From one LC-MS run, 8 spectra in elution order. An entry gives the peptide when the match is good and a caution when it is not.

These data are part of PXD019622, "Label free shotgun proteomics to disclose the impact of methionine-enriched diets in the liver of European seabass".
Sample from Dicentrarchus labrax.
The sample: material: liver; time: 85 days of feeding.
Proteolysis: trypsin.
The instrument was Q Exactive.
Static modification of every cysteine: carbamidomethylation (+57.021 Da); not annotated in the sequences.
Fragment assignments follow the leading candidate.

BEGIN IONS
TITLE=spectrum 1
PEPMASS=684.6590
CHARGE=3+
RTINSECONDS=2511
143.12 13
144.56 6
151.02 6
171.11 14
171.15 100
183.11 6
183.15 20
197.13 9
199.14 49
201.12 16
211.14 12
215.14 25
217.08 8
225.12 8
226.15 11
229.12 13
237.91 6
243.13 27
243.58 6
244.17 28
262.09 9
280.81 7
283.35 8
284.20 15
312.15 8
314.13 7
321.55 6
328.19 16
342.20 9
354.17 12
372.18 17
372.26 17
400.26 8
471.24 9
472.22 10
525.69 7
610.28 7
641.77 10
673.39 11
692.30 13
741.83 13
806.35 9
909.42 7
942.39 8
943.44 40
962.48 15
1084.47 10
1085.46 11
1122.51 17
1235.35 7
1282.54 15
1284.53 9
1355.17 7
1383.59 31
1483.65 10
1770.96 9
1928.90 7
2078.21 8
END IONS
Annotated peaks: 171.15 -> a2; 183.11 -> int. VT-H2O; 199.14 -> b2; 201.12 -> int. VT; 215.14 -> int. EL-CO; 217.08 -> int. DT; 225.12 -> int. EL-H2O; 226.15 -> y2-H2O; 229.12 -> int. VE; 243.13 -> int. EL; 244.17 -> y2; 262.09 -> int. TC; 328.19 -> b3; 342.20 -> int. VEL; 354.17 -> int. ELE-H2O; 372.18 -> int. ELE; 372.26 -> y3; 471.24 -> int. VELE; 641.77 -> y11++; 673.39 -> y6; 692.30 -> y12++; 741.83 -> y13++; 806.35 -> y14++; 962.48 -> y9; 1122.51 -> y10; 1282.54 -> y11; 1383.59 -> y12
Peptide matches:
#1 VVELEVTCCSSDTAEKPK (prob. 0.99)

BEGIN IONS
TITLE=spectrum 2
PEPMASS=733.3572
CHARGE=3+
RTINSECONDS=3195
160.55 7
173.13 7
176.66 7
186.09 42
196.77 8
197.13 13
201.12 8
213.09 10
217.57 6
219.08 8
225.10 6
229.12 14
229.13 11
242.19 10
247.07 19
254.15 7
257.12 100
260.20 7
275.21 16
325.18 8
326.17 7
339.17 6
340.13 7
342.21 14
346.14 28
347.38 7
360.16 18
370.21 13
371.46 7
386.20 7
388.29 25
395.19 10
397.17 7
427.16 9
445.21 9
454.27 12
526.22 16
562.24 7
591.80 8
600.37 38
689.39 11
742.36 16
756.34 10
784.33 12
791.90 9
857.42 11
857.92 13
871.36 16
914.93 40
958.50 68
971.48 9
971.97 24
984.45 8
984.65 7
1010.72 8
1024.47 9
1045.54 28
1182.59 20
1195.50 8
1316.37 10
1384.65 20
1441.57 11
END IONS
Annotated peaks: 186.09 -> int. GQ; 201.12 -> int. ID-CO; 213.09 -> int. PD; 219.08 -> int. DM-CO; 225.10 -> int. HS; 229.12 -> int. ID; 229.13 -> a3; 242.19 -> int. LK; 247.07 -> int. DM; 257.12 -> b3; 275.21 -> y2; 326.17 -> int. PDL; 340.13 -> int. SDH; 342.21 -> a4; 346.14 -> int. DMV; 360.16 -> int. IDM; 370.21 -> b4; 388.29 -> y3; 427.16 -> int. SDHS; 445.21 -> int. DMVV; 454.27 -> int. PDLK; 591.80 -> y10++; 600.37 -> y5; 742.36 -> y13++; 791.90 -> y14++; 857.42 -> y15++; 857.92 -> y15++ isotope; 914.93 -> y16++; 958.50 -> y8; 971.48 -> y17++; 1045.54 -> y9; 1182.59 -> y10; 1384.65 -> y12
Peptide matches:
#1 AGQIDMVVSDHSPCTPDLKK (prob. 0.99)

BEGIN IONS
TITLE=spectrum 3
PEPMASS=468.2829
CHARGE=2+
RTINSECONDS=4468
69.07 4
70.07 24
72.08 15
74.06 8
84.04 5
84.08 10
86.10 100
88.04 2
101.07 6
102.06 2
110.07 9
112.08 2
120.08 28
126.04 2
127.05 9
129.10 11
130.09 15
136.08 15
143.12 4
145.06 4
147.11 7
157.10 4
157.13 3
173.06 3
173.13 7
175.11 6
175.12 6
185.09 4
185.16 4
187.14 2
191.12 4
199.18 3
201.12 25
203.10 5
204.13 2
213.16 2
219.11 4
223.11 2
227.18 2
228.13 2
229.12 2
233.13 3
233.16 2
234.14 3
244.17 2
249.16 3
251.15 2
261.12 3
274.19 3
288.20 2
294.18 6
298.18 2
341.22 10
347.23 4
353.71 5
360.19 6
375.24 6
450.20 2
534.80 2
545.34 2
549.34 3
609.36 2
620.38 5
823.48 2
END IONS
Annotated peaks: 84.04 -> imm(Q-NH3); 84.08 -> imm(K-NH3); 86.10 -> imm(L/I); 101.07 -> imm(Q); 129.10 -> y1-H2O; 130.09 -> y1-NH3; 136.08 -> imm(Y); 147.11 -> y1; 173.13 -> a2; 201.12 -> b2; 450.20 -> int. SYAQ
Peptide matches:
#1 LSYAQLLK (prob. 0.70)

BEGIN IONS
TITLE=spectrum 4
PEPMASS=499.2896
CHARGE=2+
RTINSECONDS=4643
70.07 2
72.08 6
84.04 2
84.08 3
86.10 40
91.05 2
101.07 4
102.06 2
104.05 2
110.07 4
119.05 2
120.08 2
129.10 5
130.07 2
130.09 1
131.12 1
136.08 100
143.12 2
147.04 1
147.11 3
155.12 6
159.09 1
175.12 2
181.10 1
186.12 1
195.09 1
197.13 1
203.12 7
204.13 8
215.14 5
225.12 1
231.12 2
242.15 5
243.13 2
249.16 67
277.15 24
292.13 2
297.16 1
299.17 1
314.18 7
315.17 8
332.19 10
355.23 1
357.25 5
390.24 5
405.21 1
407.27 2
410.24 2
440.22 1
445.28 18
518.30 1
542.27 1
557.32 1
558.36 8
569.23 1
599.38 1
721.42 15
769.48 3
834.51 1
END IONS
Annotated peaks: 84.04 -> imm(Q-NH3); 84.08 -> imm(K-NH3); 86.10 -> imm(L/I); 101.07 -> imm(Q); 129.10 -> y1-H2O; 130.09 -> y1-NH3; 136.08 -> imm(Y); 147.11 -> y1; 186.12 -> y2-H2O; 204.13 -> y2; 242.15 -> int. LQ; 249.16 -> a2; 277.15 -> b2; 299.17 -> int. LQG; 314.18 -> y3-H2O; 315.17 -> y3-NH3; 332.19 -> y3; 355.23 -> int. ILQ; 390.24 -> int. LYI; 440.22 -> b3; 445.28 -> y4; 518.30 -> int. YILQ; 558.36 -> y5; 721.42 -> y6; 834.51 -> y7
Peptide matches:
#1 YLYILQGK (prob. 0.99)

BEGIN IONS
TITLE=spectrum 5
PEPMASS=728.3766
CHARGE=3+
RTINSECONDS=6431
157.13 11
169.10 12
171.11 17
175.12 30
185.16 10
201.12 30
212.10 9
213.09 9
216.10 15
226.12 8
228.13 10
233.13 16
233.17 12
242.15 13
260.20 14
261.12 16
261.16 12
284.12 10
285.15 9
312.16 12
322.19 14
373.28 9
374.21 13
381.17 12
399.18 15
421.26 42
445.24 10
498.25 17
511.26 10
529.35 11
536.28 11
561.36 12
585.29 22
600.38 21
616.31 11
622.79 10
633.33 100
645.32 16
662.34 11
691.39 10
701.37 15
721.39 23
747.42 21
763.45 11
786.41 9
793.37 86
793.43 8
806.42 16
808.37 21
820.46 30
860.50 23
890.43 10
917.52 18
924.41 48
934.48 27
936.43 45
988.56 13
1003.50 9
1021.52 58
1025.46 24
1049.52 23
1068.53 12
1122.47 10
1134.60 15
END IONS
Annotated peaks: 216.10 -> int. SGA; 381.17 -> b3-H2O; 399.18 -> b3; 498.25 -> b4; 511.26 -> y10++; 616.31 -> b10-H2O++; 645.32 -> b5; 701.37 -> y6-H2O; 806.42 -> y7; 808.37 -> b6; 934.48 -> y9; 936.43 -> b7; 1003.50 -> y10-H2O; 1021.52 -> y10; 1049.52 -> b8; 1134.60 -> y11
Peptide matches:
#1 NFHVFYQLLSGASDDTLKK (prob. 0.98)

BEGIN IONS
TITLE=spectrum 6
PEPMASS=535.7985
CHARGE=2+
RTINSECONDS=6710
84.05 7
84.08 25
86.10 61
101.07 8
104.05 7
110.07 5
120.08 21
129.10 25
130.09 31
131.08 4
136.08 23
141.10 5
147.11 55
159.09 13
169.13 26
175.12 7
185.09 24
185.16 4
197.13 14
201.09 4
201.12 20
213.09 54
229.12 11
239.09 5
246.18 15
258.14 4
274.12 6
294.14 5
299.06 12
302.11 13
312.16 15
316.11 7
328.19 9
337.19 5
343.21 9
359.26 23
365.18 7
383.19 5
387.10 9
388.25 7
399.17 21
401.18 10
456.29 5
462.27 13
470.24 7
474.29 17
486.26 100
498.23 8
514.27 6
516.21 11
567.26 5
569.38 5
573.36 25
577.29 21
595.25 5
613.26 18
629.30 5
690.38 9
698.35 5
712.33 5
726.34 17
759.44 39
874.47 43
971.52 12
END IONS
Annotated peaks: 84.08 -> imm(K-NH3); 86.10 -> imm(L/I); 129.10 -> y1-H2O; 130.09 -> y1-NH3; 147.11 -> y1; 159.09 -> imm(W); 169.13 -> a2; 185.09 -> int. PD-CO; 197.13 -> b2; 201.12 -> int. DL-CO; 213.09 -> int. PD; 229.12 -> int. DL; 246.18 -> y2; 274.12 -> int. DW-CO; 294.14 -> b3-H2O; 302.11 -> int. DW; 312.16 -> b3; 328.19 -> int. VDL; 359.26 -> y3; 399.17 -> int. PDW; 401.18 -> int. DWV; 470.24 -> a4; 474.29 -> y4; 486.26 -> y8++; 498.23 -> b4; 514.27 -> int. WVDL; 516.21 -> int. DWVD; 573.36 -> y5; 613.26 -> int. PDWVD; 712.33 -> b6; 726.34 -> int. PDWVDL; 759.44 -> y6; 874.47 -> y7; 971.52 -> y8
Peptide matches:
#1 VPDWVDLVK (prob. 0.99)

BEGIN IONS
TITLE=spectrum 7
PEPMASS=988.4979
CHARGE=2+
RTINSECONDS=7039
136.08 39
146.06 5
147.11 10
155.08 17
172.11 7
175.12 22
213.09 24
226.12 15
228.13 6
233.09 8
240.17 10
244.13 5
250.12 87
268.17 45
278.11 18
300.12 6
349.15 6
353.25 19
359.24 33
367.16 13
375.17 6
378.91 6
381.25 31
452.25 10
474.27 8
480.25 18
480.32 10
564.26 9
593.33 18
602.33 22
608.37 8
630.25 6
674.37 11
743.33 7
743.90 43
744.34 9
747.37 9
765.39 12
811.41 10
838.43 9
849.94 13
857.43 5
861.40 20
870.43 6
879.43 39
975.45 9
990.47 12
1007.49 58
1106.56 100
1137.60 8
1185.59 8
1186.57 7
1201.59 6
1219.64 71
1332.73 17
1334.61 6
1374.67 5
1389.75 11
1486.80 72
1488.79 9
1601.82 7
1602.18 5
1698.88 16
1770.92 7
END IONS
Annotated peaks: 136.08 -> imm(Y); 155.08 -> int. PG; 175.12 -> y1; 213.09 -> int. PD; 228.13 -> int. VQ; 250.12 -> a2; 268.17 -> int. PGL; 278.11 -> b2; 359.24 -> y3; 367.16 -> int. PDPG; 375.17 -> b3; 381.25 -> int. PGLI; 474.27 -> y4; 480.25 -> int. PDPGL; 480.32 -> int. PGLIV; 593.33 -> int. PDPGLI; 602.33 -> y6; 608.37 -> int. PGLIVQ; 743.90 -> y14++; 765.39 -> y7; 849.94 -> y16++; 870.43 -> b8; 879.43 -> y8; 990.47 -> y9-NH3; 1007.49 -> y9; 1106.56 -> y10; 1219.64 -> y11; 1332.73 -> y12; 1374.67 -> b12; 1389.75 -> y13; 1486.80 -> y14; 1601.82 -> y15; 1698.88 -> y16
Peptide matches:
#1 NYPDPGLIVQNYGADALR (prob. 0.99)

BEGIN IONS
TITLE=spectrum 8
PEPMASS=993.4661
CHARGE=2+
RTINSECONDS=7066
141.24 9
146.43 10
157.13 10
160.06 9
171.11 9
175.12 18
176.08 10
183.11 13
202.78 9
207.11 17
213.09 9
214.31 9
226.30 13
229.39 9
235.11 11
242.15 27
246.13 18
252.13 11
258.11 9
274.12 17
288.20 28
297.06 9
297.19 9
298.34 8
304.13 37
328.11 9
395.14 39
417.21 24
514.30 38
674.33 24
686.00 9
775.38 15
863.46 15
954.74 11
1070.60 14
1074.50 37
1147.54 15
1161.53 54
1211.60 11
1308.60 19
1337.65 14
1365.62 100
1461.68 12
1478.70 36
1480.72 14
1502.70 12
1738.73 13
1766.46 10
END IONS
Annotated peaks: 171.11 -> int. LG; 175.12 -> y1; 207.11 -> a2; 235.11 -> b2; 246.13 -> int. CL-CO; 274.12 -> int. CL; 288.20 -> y2; 395.14 -> b3; 514.30 -> y4; 674.33 -> y5; 775.38 -> y6; 1074.50 -> y9; 1161.53 -> y10; 1308.60 -> y11; 1365.62 -> y12; 1461.68 -> y13-NH3; 1478.70 -> y13
Peptide matches:
#1 SFCLLGFSGNQTCPELR (prob. 0.99)